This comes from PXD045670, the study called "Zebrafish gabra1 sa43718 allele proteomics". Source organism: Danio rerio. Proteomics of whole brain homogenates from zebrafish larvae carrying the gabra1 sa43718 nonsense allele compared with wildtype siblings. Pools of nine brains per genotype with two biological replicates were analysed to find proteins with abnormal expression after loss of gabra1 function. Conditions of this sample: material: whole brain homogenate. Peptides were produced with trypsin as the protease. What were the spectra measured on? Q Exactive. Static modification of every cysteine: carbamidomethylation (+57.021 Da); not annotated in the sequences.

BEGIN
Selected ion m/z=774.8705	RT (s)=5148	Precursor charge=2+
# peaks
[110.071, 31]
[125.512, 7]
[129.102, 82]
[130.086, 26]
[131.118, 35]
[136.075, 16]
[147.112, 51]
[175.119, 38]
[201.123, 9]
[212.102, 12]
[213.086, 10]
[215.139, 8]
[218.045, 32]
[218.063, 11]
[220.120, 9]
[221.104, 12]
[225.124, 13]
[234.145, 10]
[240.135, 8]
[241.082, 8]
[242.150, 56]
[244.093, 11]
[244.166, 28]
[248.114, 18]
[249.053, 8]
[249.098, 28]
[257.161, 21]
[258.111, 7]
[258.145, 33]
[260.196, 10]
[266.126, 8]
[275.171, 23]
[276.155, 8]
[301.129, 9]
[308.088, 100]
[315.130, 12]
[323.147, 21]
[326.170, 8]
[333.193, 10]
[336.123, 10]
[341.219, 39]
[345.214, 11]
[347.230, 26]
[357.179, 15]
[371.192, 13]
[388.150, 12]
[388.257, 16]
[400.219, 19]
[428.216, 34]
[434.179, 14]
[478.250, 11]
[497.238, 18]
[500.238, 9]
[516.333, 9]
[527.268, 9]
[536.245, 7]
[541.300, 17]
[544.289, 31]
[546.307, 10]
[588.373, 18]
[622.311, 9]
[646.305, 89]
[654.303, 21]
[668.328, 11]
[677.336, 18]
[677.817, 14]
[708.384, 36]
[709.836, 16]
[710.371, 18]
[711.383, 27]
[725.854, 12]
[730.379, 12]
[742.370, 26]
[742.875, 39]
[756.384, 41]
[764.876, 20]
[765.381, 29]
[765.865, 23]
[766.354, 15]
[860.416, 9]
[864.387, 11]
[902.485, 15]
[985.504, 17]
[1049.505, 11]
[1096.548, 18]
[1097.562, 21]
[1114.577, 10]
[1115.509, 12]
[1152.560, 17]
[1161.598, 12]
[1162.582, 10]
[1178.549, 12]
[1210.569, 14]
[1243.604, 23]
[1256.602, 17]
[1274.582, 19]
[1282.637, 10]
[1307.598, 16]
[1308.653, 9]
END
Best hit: LQEEM[Oxidation]ENLRDQK [0.99]
Chemical formula: C62H105N19O25S; Theoretical neutral mass: 1547.7250 Da; Precursor error: +1.0 ppm; Cleavages seen: 7 of 11; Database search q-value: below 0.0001; Organism: Danio rerio; Neutral mass: 1547.726 Da; Residues the ladder does not order: L1-Q2, E6-L8, R9-D10
Explained peaks:
mz,ion
129.102,y1-H2O
242.150,b2
147.112,y1
742.875,precursor-CH4SO(2+)
258.145,y2-NH3
130.086,y1-NH3
765.865,precursor-H2O(2+)
275.171,y2
1243.604,y10-CH4SO
257.161,y2-H2O
654.303,y10(2+)
1274.582,b10
985.504,y8-CH4SO
1307.598,y10
766.354,precursor-NH3(2+)
902.485,y7
1210.569,b10-CH4SO
371.192,b3
225.124,b2-NH3
1178.549,y9
1049.505,y8
546.307,y4
500.238,b4